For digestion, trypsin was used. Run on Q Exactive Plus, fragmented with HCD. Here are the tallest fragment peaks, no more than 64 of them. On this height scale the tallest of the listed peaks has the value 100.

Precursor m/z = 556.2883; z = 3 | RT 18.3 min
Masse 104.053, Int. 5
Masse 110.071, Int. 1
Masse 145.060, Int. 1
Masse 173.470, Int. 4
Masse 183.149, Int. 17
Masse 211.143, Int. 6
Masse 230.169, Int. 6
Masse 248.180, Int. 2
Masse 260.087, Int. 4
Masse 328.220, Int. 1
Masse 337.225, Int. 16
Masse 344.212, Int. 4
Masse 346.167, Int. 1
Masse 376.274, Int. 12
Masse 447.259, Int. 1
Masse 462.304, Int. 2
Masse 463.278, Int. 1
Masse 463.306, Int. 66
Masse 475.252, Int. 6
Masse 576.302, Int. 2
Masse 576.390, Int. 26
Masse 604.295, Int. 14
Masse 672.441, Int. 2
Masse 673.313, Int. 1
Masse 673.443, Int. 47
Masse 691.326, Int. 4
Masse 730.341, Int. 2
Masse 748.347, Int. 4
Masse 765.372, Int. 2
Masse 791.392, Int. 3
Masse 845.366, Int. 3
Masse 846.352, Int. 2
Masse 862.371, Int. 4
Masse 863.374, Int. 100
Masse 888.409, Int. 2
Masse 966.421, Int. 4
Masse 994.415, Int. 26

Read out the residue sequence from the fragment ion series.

The precursor's neutral mass is 1665.843 Da, given m/z 556.2883 and charge 3+.

y-ion series, C-terminus onward, starting at 19.018 (water plus a proton):
y1 376.274: +357.256 = K(+229.16)
y2 463.306: +87.032 = S
y3 576.390: +113.084 = L/I
y4 673.443: +97.053 = P
Gap from the last y ion to MH+: 993.41 = an unresolved gap

Take a proton (1.007) as the start and read the b series from the N-terminus:
b1 344.212: +343.205 = N with the terminal +229.16
b2 475.252: +131.040 = M
b3 604.295: +129.043 = E
b4 691.326: +87.031 = S
b5 748.347: +57.021 = G
b6 863.374: +115.027 = D
b7 994.415: +131.041 = M

The match is the peptide [TMT6plex]-NMESGDMPISK[TMT6plex]. Its calculated mass is 1665.847 Da. The mass differences alone cannot distinguish L from I.

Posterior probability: 0.99
Ion assignments:
104.05 → M immonium
145.06 → internal SG
183.15 → internal PI-CO
211.14 → internal PI
230.17 → intact tag
260.09 → internal SGD
328.22 → y4-H2O++
337.23 → y4++
344.21 → b1
376.27 → y1
447.26 → a2
463.31 → y2
475.25 → b2
576.30 → a3
576.39 → y3
604.30 → b3
673.31 → b4-H2O
673.44 → y4
691.33 → b4
730.34 → b5-H2O
748.35 → b5
845.37 → b6-H2O
846.35 → b6-NH3
863.37 → b6
966.42 → a7
994.42 → b7